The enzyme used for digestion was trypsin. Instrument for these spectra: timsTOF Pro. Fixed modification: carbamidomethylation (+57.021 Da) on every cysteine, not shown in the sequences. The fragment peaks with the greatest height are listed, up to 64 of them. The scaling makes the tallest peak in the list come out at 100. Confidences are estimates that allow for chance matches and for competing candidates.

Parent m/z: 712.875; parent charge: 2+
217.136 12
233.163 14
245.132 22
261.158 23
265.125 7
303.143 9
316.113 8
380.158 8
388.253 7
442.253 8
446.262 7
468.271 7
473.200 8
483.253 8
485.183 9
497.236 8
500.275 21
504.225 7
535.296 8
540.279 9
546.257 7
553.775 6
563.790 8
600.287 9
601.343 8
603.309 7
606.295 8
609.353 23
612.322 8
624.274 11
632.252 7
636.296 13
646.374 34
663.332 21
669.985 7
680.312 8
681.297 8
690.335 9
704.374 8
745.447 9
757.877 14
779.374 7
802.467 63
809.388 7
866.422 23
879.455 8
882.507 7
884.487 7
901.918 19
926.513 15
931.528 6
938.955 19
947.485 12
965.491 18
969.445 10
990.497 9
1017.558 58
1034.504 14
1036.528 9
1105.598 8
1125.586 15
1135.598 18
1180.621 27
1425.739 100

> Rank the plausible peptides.
MLYSQGVSLDALK (confidence 99%)

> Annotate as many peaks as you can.
446.262 (y4) | 646.374 (y6 +SL) | 745.447 (y7 +V) | 802.467 (y8 +G) | 1017.558 (y10 +SQ) | 1180.621 (y11 +Y) | 245.132 (b2 +ML) | 680.312 (b6) | 779.374 (b7 +V) | 500.275 (y10-H2O^2) | 217.136 (a2) | 704.374 (parent-NH3^2)